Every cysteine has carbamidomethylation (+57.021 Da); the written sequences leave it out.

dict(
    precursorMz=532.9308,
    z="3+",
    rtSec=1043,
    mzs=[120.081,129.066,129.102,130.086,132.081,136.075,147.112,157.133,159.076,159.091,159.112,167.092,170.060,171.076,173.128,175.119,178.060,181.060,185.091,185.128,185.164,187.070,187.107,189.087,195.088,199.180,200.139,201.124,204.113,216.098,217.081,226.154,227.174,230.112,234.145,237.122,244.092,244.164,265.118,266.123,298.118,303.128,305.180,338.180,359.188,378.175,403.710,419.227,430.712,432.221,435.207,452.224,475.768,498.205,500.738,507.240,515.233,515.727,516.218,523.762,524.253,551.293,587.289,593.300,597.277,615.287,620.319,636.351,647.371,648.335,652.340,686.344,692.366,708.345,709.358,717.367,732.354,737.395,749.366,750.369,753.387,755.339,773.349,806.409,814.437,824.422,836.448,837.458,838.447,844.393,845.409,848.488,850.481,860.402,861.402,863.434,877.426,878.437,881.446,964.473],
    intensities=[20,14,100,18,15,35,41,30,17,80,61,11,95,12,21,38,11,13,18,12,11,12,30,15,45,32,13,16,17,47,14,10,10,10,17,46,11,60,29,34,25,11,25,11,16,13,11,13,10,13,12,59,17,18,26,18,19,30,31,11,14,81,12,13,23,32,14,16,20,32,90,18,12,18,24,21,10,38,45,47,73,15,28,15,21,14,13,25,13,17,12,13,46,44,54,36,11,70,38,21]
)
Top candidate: GHAYSVTGATTVNYR (prob. 99%)
Modifications: none | Molecular formula: C69H105N21O23 | Theoretical neutral mass: 1595.7692 Da | Share of listed intensity explained: 30% | Precursor neutral mass: 1595.771 Da
Labelled peaks: {"136.075": "Y immonium", "167.092": "a(2)+", "175.119": "y(1)+", "195.088": "b(2)+", "230.112": "int(TGA)", "266.123": "b(3)+", "338.180": "y(2)+", "378.175": "b(8)-H2O++", "403.710": "y(7)-H2O++", "432.221": "y(8)-H2O++", "452.224": "y(3)+", "498.205": "b(5)-H2O+", "516.218": "b(5)+", "551.293": "y(4)+", "587.289": "a(6)+", "597.277": "b(6)-H2O+", "615.287": "b(6)+", "652.340": "y(5)+", "753.387": "y(6)+", "755.339": "b(8)-H2O+", "773.349": "b(8)+", "806.409": "y(7)-H2O+", "824.422": "y(7)+", "844.393": "b(9)+", "863.434": "y(8)-H2O+", "881.446": "y(8)+"}
Probably mixed in: WQELSDASK (2+), giving y(1)+ 147.112, y(2)+ 234.145, y(3)+ 305.180, y(5)+ 507.240, y(7)+ 749.366, y(8)+ 877.426

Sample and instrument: The digesting enzyme was trypsin. Fragmentation mode: HCD.